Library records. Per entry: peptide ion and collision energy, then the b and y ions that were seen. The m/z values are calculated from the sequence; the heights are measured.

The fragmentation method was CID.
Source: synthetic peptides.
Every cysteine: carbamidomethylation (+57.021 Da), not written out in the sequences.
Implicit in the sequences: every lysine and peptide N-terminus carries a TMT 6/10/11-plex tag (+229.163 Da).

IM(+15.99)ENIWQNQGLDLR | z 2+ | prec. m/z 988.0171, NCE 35
288.203 ... 50 (y2), 815.437 ... 12 (y7), 846.459 ... 25 (b5), 943.496 ... 25 (y8), 1032.539 ... 12 (b6),
1129.575 ... 38 (y9), 1160.597 ... 12 (b7), 1356.702 ... 25 (y11), 1687.831 ... 100 (b12)

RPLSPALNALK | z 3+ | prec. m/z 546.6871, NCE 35
298.708 ... 5 (b3^2), 337.724 ... 1 (y4^2), 342.224 ... 9 (b4^2), 376.276 ... 60 (y1), 386.271 ... 5 (b1),
390.750 ... 4 (b5^2), 394.266 ... 1 (y5^2), 426.269 ... 34 (b6^2), 478.311 ... 4 (y7^2), 483.324 ... 64 (b2),
489.360 ... 76 (y2), 539.832 ... 63 (b8^2), 560.397 ... 44 (y3), 575.351 ... 100 (b9^2), 596.408 ... 1 (b3),
626.895 ... 2 (y10^2), 631.893 ... 38 (b10^2), 674.440 ... 46 (y4), 683.440 ... 3 (b4), 787.524 ... 6 (y5),
851.530 ... 16 (b6), 858.561 ... 2 (y6), 955.614 ... 4 (y7), 964.614 ... 9 (b7), 1078.657 ... 2 (b8),
1149.694 ... 1 (b9)

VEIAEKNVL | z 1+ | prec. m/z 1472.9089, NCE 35
458.281 ... 5 (b2), 571.365 ... 7 (b3), 642.402 ... 8 (b4), 702.471 ... 15 (y4), 771.445 ... 14 (b5),
831.514 ... 8 (y5), 902.551 ... 12 (y6), 1015.635 ... 14 (y7), 1128.703 ... 41 (b6), 1144.677 ... 17 (y8),
1242.746 ... 100 (b7), 1341.814 ... 92 (b8)

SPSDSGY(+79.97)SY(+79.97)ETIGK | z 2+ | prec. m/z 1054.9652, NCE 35
317.202 ... 18 (b1), 376.276 ... 15 (y1), 414.255 ... 9 (b2), 433.297 ... 44 (y2), 501.287 ... 9 (b3),
546.381 ... 11 (y3), 553.770 ... 1 (y7^2), 616.314 ... 100 (b4), 647.429 ... 20 (y4), 675.285 ... 1 (y8^2),
703.346 ... 12 (b5), 747.312 ... 3 (y10^2), 760.367 ... 9 (b6), 776.472 ... 12 (y5), 848.341 ... 4 (y12^2),
896.868 ... 10 (y13^2), 1003.397 ... 19 (b7), 1019.501 ... 19 (y6), 1090.429 ... 2 (b8), 1106.533 ... 13 (y7),
1333.459 ... 3 (b9), 1349.563 ... 6 (y8), 1406.584 ... 10 (y9), 1462.501 ... 9 (b10), 1493.616 ... 84 (y10),
1563.549 ... 3 (b11), 1608.643 ... 6 (y11), 1676.633 ... 10 (b12), 1695.675 ... 11 (y12), 1733.655 ... 8 (b13),
1792.728 ... 30 (y13)

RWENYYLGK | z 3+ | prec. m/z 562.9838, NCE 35
273.694 ... 2 (y3^2), 286.679 ... 2 (b2^2), 351.200 ... 17 (b3^2), 376.276 ... 14 (y1), 386.271 ... 3 (b1),
408.222 ... 23 (b4^2), 433.297 ... 100 (y2), 436.758 ... 1 (y5^2), 489.753 ... 34 (b5^2), 546.381 ... 70 (y3),
571.285 ... 36 (b6^2), 572.351 ... 28 (b2), 627.827 ... 51 (b7^2), 656.338 ... 8 (b8^2), 701.393 ... 3 (b3),
709.445 ... 22 (y4), 815.436 ... 4 (b4), 872.508 ... 5 (y5), 978.500 ... 8 (b5), 986.551 ... 4 (y6),
1141.563 ... 7 (b6), 1254.647 ... 1 (b7)

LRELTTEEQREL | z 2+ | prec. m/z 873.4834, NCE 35
343.254 ... 2 (b1), 417.246 ... 2 (y3), 499.355 ... 6 (b2), 536.814 ... 4 (b7^2), 545.304 ... 39 (y4),
601.335 ... 6 (b8^2), 628.398 ... 6 (b3), 665.364 ... 5 (b9^2), 674.347 ... 22 (y5), 702.360 ... 6 (y11^2),
741.482 ... 4 (b4), 743.415 ... 38 (b10^2), 803.389 ... 2 (y6), 807.936 ... 100 (b11^2), 842.530 ... 18 (b5),
904.437 ... 2 (y7), 943.577 ... 2 (b6), 1005.485 ... 5 (y8), 1072.620 ... 27 (b7), 1118.569 ... 10 (y9),
1201.663 ... 48 (b8), 1247.611 ... 10 (y10), 1329.721 ... 5 (b9)

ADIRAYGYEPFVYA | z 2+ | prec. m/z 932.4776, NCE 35
301.207 ... 1 (b1), 416.234 ... 20 (b2), 488.774 ... 2 (b7^2), 529.318 ... 1 (b3), 570.306 ... 4 (b8^2),
596.308 ... 6 (y5), 634.827 ... 28 (b9^2), 668.322 ... 1 (y11^2), 683.354 ... 11 (b10^2), 685.419 ... 3 (b4),
725.350 ... 1 (y6), 756.888 ... 100 (b11^2), 782.378 ... 6 (y13^2), 806.422 ... 85 (b12^2), 888.414 ... 86 (y7),
919.520 ... 3 (b6), 976.541 ... 1 (b7), 1139.605 ... 7 (b8), 1268.647 ... 27 (b9), 1335.637 ... 1 (y11),
1448.721 ... 19 (y12), 1512.768 ... 6 (b11), 1563.748 ... 2 (y13), 1611.837 ... 4 (b12)

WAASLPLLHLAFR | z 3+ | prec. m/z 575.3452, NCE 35
175.119 ... 4 (y1), 322.187 ... 32 (y2), 378.729 ... 16 (y6^2), 393.224 ... 32 (y3), 416.250 ... 4 (b1),
435.271 ... 4 (y7^2), 483.798 ... 81 (y8^2), 487.287 ... 5 (b2), 506.309 ... 52 (y4), 540.340 ... 11 (y9^2),
558.324 ... 21 (b3), 583.856 ... 1 (y10^2), 609.863 ... 42 (b9^2), 619.374 ... 1 (y11^2), 643.367 ... 99 (y5),
645.356 ... 49 (b4), 654.893 ... 2 (y12^2), 666.406 ... 24 (b10^2), 701.924 ... 16 (b11^2), 756.452 ... 42 (y6),
758.440 ... 100 (b5), 775.458 ... 7 (b12^2), 855.493 ... 1 (b6), 869.536 ... 13 (y7), 966.588 ... 31 (y8),
968.577 ... 29 (b7), 1081.661 ... 17 (b8)

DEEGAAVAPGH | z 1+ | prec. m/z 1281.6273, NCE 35
474.240 ... 2 (b2), 603.282 ... 5 (b3), 660.304 ... 6 (b4), 679.352 ... 2 (y8), 731.341 ... 21 (b5),
802.378 ... 48 (b6), 901.446 ... 70 (b7), 937.437 ... 3 (y10), 972.484 ... 100 (b8), 1069.536 ... 2 (b9),
1126.558 ... 7 (b10)

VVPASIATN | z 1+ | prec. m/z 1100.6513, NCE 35
329.239 ... 13 (b1), 428.307 ... 64 (b2), 505.262 ... 3 (y5), 525.360 ... 3 (b3), 596.397 ... 21 (b4),
673.352 ... 39 (y7), 683.429 ... 37 (b5), 772.420 ... 20 (y8), 796.513 ... 58 (b6), 867.550 ... 72 (b7),
968.598 ... 100 (b8)

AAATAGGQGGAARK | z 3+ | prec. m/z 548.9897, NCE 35
188.642 ... 4 (y1^2), 301.207 ... 29 (b1), 302.211 ... 4 (y3^2), 337.729 ... 7 (y4^2), 366.240 ... 4 (y5^2),
372.244 ... 32 (b2), 376.276 ... 79 (y1), 394.751 ... 7 (y6^2), 443.282 ... 27 (b3), 458.780 ... 12 (y7^2),
487.291 ... 14 (y8^2), 515.801 ... 59 (y9^2), 532.377 ... 11 (y2), 601.844 ... 54 (y11^2), 603.414 ... 9 (y3),
615.366 ... 32 (b5), 635.347 ... 43 (b13^2), 637.362 ... 43 (y12^2), 672.388 ... 100 (b6), 674.451 ... 14 (y4),
729.409 ... 18 (b7), 731.473 ... 7 (y5), 788.494 ... 11 (y6), 857.468 ... 11 (b8), 914.489 ... 7 (b9),
916.553 ... 4 (y7), 971.511 ... 2 (b10), 973.574 ... 2 (y8), 1030.595 ... 5 (y9), 1113.585 ... 2 (b12)

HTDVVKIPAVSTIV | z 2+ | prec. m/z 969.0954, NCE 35
367.229 ... 8 (b1), 468.277 ... 5 (b2), 583.304 ... 42 (b3), 626.395 ... 72 (b7^2), 628.413 ... 4 (y10^2),
674.921 ... 7 (b8^2), 682.372 ... 16 (b4), 686.408 ... 17 (y7), 710.440 ... 54 (b9^2), 759.974 ... 76 (b10^2),
781.441 ... 20 (b5), 799.492 ... 7 (y8), 803.490 ... 41 (b11^2), 854.014 ... 61 (b12^2), 910.556 ... 100 (b13^2),
1138.698 ... 30 (b6), 1156.750 ... 14 (y9), 1251.782 ... 62 (b7), 1255.819 ... 11 (y10), 1354.887 ... 21 (y11),
1419.872 ... 3 (b9), 1469.914 ... 4 (y12), 1518.941 ... 1 (b10), 1570.962 ... 8 (y13)

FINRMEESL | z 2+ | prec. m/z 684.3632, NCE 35
219.134 ... 4 (y2), 377.239 ... 23 (b1), 380.737 ... 23 (b4^2), 446.257 ... 8 (b5^2), 490.323 ... 23 (b2),
496.247 ... 23 (y8^2), 510.779 ... 92 (b6^2), 575.300 ... 100 (b7^2), 604.366 ... 35 (b3), 618.816 ... 77 (b8^2),
760.467 ... 4 (b4), 764.361 ... 8 (y6), 878.404 ... 19 (y7), 991.488 ... 35 (y8), 1020.550 ... 4 (b6),
1149.592 ... 8 (b7)

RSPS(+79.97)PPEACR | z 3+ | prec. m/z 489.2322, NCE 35
175.119 ... 8 (y1), 193.639 ... 2 (b1^2), 203.597 ... 1 (y3^2), 237.155 ... 4 (b2^2), 285.682 ... 3 (b3^2),
316.645 ... 6 (y5^2), 335.150 ... 2 (y2), 365.171 ... 80 (y6^2), 369.181 ... 30 (b4^2), 386.271 ... 2 (b1),
406.187 ... 7 (y3), 417.707 ... 2 (b5^2), 448.670 ... 4 (y7^2), 466.234 ... 10 (b6^2), 473.303 ... 11 (b2),
497.197 ... 1 (y8^2), 530.755 ... 7 (b7^2), 535.229 ... 3 (y4), 566.273 ... 3 (b8^2), 570.356 ... 2 (b3),
632.282 ... 11 (y5), 646.289 ... 26 (b9^2), 729.335 ... 100 (y6), 737.354 ... 5 (b4)